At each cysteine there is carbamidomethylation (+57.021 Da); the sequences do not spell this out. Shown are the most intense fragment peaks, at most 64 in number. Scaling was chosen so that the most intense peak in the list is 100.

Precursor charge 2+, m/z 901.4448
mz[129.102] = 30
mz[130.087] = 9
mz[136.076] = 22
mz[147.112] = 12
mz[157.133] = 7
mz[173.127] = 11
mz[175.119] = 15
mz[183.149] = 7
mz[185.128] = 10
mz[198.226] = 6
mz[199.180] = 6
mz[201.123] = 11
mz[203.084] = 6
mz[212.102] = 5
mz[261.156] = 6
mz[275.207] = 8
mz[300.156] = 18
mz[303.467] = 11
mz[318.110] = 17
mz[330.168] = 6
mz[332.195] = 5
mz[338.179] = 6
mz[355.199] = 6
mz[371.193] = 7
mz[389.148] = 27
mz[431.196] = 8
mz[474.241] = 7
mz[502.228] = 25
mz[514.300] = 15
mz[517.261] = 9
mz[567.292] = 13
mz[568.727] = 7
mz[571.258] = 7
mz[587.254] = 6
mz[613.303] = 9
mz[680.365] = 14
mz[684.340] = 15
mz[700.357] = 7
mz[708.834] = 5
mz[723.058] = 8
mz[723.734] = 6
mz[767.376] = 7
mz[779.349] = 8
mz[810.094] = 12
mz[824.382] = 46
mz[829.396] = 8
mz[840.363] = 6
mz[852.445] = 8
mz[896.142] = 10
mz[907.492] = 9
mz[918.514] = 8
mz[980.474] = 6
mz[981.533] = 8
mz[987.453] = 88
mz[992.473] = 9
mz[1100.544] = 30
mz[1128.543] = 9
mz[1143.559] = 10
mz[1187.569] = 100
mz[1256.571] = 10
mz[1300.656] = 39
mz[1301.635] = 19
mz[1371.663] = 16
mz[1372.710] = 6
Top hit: IADMAISIYGAESAAYR
Confidence: 0.99
Mods: none | Calculated monoisotopic mass: 1800.8716 Da | Precursor mass error: +1.9 ppm | Bond coverage: 12 of 16 | Observed mass: 1800.875 Da | Order not fixed by the main ion series: I1-A2, A11-E12, S13-A15
Peak annotations: 136.076 [immonium Y] | 157.133 [a2] | 173.127 [internal IS-CO] | 175.119 [y1] | 185.128 [b2] | 201.123 [internal IS] | 203.084 [internal MA] | 300.156 [b3] | 318.110 [internal ADM] | 338.179 [y2] | 389.148 [internal ADMA] | 431.196 [b4] | 474.241 [a5] | 502.228 [b5] | 567.292 [y5] | 684.340 [b7-H2O] | 767.376 [y7] | 824.382 [y8] | 987.453 [y9] | 1100.544 [y10] | 1187.569 [y11] | 1300.656 [y12] | 1371.663 [y13]

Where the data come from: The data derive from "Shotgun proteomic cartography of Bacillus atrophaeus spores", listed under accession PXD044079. Derived from Bacillus atrophaeus ATCC 9372. Proteins were digested with trypsin. Spectrometer: Q Exactive HF.